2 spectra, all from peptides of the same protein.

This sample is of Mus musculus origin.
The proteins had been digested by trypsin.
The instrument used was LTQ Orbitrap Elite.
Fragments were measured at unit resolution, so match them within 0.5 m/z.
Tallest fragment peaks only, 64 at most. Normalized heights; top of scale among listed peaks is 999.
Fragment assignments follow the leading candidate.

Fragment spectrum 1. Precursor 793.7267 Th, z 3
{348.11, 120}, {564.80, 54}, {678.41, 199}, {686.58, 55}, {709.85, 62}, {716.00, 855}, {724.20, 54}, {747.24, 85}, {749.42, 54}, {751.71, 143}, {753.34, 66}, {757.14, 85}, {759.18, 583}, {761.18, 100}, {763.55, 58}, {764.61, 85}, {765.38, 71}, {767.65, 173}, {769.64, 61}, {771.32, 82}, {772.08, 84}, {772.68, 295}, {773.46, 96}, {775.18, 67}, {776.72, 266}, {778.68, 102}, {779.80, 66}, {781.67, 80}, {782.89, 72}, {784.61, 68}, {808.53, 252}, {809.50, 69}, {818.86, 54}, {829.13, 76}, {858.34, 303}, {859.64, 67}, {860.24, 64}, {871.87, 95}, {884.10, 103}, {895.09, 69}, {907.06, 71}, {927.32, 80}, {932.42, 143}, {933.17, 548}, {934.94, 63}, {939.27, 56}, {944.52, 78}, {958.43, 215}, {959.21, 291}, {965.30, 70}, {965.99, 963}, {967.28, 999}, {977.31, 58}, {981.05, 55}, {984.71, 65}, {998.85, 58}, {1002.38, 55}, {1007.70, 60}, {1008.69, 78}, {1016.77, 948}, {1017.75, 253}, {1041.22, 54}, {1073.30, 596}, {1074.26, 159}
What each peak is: 564.80 (y9 2+), 808.53 (y13 2+), 858.34 (y14 2+ +V), 967.28 (y15 2+ +W(diox)), 1016.77 (y16 2+ +V), 1073.30 (y17 2+ +L), 716.00 (y17 3+), 348.11 (b3 +SFL), 751.71 (y12 2+ or b12 2+)
ID: SFLVW(diox)VNEEDHLRVISM(ox)EK - good

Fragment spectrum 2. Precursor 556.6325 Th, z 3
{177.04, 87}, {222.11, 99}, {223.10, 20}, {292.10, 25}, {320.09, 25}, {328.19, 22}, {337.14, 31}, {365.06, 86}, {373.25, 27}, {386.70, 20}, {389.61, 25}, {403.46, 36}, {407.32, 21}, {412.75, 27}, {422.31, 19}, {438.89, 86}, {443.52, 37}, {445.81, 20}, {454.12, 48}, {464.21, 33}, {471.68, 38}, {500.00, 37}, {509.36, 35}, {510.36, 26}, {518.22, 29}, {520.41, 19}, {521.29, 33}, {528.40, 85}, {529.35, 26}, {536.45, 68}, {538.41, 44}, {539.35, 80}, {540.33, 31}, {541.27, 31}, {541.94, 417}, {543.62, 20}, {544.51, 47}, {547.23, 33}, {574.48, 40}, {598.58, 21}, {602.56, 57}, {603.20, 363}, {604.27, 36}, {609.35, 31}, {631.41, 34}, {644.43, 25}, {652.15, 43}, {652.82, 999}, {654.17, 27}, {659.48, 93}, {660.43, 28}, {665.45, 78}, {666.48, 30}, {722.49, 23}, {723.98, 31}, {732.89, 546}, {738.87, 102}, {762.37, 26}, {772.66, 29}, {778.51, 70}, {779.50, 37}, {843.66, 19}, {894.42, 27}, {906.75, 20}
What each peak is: 407.32 (y3 +IFK), 536.45 (y4 +E), 665.45 (y5 +E), 778.51 (y6 +I), 906.75 (y7 +K), 574.48 (y9 2+ +LQ), 603.20 (y10 2+ +G), 652.82 (y11 2+ +V), 732.89 (y12 2+ +C(cam)), 365.06 (b2 +(cam)-FC(cam)), 464.21 (b3 +V), 521.29 (b4 +G), 762.37 (b6 +LQ), 631.41 (b10 2+), 177.04 (a1), 666.48 (y5 isotope), 779.50 (y6 isotope)
ID: (cam)-FC(cam)VGLQKIEEIFK - good

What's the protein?
Creatine kinase M-type (Ckm, P07310).

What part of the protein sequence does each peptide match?
SFLVWVNEEDHLRVISMEK (224-242), FCVGLQKIEEIFK (253-265).

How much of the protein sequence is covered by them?
Coverage by residue: 32 of 381 (8%).